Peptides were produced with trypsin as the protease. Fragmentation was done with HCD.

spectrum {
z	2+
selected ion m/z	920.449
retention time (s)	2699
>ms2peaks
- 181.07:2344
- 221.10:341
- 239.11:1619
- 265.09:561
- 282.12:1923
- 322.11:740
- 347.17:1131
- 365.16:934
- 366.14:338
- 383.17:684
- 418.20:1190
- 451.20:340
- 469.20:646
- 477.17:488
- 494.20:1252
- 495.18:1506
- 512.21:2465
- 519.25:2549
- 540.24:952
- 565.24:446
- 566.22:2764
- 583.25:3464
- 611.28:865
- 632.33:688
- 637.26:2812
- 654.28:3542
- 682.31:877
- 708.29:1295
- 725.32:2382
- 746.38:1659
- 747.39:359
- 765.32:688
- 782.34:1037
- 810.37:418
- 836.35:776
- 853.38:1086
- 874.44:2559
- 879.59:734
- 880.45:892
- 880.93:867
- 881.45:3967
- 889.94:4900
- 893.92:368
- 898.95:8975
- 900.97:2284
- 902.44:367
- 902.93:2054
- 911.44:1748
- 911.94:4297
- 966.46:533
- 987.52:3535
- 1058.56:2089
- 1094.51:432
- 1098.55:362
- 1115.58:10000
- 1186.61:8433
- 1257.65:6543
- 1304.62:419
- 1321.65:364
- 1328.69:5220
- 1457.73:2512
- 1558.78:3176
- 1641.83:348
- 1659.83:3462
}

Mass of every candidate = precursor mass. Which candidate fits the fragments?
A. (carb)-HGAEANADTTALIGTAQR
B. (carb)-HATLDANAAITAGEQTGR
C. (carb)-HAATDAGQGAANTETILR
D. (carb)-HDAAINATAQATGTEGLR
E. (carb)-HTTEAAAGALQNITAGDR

The answer is E, (carb)-HTTEAAAGALQNITAGDR.

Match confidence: 0.99
Ions assigned:
- b1, 181.07
- b2, 282.12
- y3, 347.17
- b3-H2O, 365.16
- b3, 383.17
- y4, 418.20
- b4-H2O, 494.20
- b4, 512.21
- y5, 519.25
- b5-H2O, 565.24
- b5, 583.25
- y6, 632.33
- b6, 654.28
- b7, 725.32
- y7, 746.38
- b8, 782.34
- b9, 853.38
- y8, 874.44
- precursor-H2O++, 911.44
- precursor-NH3++, 911.94
- b10, 966.46
- y9, 987.52
- y10, 1058.56
- b11, 1094.51
- y11-NH3, 1098.55
- y11, 1115.58
- y12, 1186.61
- y13, 1257.65
- b13-NH3, 1304.62
- b13, 1321.65
- y14, 1328.69
- y15, 1457.73
- y16, 1558.78
- y17, 1659.83